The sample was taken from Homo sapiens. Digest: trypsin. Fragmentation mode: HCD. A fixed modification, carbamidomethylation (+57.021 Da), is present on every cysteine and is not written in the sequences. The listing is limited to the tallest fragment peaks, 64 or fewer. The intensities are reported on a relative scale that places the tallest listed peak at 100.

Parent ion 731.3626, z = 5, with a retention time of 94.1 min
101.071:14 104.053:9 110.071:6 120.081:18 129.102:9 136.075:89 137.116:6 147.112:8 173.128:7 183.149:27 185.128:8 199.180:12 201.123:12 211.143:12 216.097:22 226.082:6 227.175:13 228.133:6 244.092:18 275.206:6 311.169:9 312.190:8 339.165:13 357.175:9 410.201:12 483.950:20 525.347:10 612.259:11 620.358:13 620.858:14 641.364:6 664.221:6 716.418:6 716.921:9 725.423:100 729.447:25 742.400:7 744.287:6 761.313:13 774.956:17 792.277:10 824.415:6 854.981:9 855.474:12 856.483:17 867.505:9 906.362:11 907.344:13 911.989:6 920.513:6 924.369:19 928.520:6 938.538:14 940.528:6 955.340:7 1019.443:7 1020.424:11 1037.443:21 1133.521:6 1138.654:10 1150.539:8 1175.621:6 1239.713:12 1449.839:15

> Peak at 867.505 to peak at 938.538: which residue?
That is a gap of 71.033, so it matches alanine (A) (residue mass 71.037).

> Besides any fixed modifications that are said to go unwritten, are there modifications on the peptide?
No, there is none to report.

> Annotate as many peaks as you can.
147.112 y1 +K | 275.206 y2 +K | 525.347 y4 +HI | 867.505 y7 +NLD | 938.538 y8 +A | 1138.654 y10 +TV | 1239.713 y11 +T | 620.358 y11++ | 1449.839 y13 +PI | 725.423 y13++ | 483.950 y13+++ | 774.956 y14++ +V | 856.483 y15++ +Y | 920.513 y16++ +Q | 244.092 b2 +EN | 357.175 b3 +L | 761.313 b7 | 924.369 b8 +Y | 1150.539 b10 +LI | 129.102 y1-H2O | 716.418 y13-H2O++ | 226.082 b2-H2O | 339.165 b3-H2O | 410.201 b4-H2O | 612.259 b6-H2O | 744.287 b7-NH3 | 906.362 b8-H2O | 907.344 b8-NH3 | 1019.443 b9-H2O | 1020.424 b9-NH3 | 1133.521 b10-NH3 | 216.097 a2 | 173.128 internal IS-CO | 183.149 internal PI-CO | 185.128 internal LA | 199.180 internal LI-CO | 201.123 internal IS | 211.143 internal PI | 227.175 internal LI | 228.133 internal NL | 312.190 internal PIT | 101.071 imm(Q) | 104.053 imm(M) | 110.071 imm(H) | 136.075 imm(Y) | 620.858 y11++ isotope | 716.921 y13-H2O++ isotope

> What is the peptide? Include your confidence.
ENLASDMYLISQMDSDQYVPITTVANLDHIKK - 99%

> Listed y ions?
y1, y2, y4, y7, y8, y10, y11, y13, y14, y15 and y16.

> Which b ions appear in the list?
b2, b3, b7, b8 and b10.

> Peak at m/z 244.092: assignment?
Peak at m/z 244.092, assigned b2: the first 2 residues (EN), charge 1+.